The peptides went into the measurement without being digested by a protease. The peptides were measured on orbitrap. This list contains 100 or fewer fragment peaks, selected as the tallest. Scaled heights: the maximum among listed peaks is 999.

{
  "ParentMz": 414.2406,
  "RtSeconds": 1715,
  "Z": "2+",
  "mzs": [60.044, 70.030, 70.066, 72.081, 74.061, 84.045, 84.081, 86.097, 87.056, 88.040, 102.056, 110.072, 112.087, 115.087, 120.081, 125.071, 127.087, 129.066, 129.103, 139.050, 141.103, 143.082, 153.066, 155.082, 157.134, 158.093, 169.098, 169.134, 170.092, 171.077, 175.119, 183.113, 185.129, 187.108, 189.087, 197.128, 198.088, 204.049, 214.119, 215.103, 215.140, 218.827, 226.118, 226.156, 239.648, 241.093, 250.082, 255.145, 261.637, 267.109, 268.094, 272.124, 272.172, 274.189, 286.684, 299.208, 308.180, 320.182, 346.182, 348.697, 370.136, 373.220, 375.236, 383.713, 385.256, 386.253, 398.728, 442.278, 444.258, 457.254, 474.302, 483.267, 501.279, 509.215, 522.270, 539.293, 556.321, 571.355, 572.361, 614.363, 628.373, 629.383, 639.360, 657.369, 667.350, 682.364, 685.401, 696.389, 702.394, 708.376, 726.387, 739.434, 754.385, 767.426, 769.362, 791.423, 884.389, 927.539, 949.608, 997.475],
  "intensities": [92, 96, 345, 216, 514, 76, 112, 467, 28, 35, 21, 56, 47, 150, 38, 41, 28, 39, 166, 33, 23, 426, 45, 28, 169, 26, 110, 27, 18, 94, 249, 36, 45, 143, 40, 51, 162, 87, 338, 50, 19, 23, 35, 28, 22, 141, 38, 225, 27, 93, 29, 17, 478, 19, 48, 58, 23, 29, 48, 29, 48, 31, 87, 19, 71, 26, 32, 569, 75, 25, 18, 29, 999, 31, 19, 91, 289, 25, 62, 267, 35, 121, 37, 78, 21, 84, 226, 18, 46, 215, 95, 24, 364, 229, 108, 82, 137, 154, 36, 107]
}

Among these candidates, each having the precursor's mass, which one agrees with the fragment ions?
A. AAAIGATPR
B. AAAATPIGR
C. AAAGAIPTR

Selected: A, AAAIGATPR. Matched b and y ions by option: 9 for A, 6 for B and 6 for C.

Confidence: 0.99
Fragment annotation: 70.066 [imm. P], 74.061 [imm. T], 86.097 [imm. L/I], 112.087 [imm. R-NH3], 115.087 [a_2], 125.071 [b_2-H2O], 143.082 [b_2], 158.093 [y_1-NH3], 175.119 [y_1], 214.119 [b_3], 255.145 [y_2-NH3], 272.172 [y_2], 373.220 [y_3], 444.258 [y_4], 483.267 [y_5-H2O], 501.279 [y_5], 614.363 [y_6], 685.401 [y_7]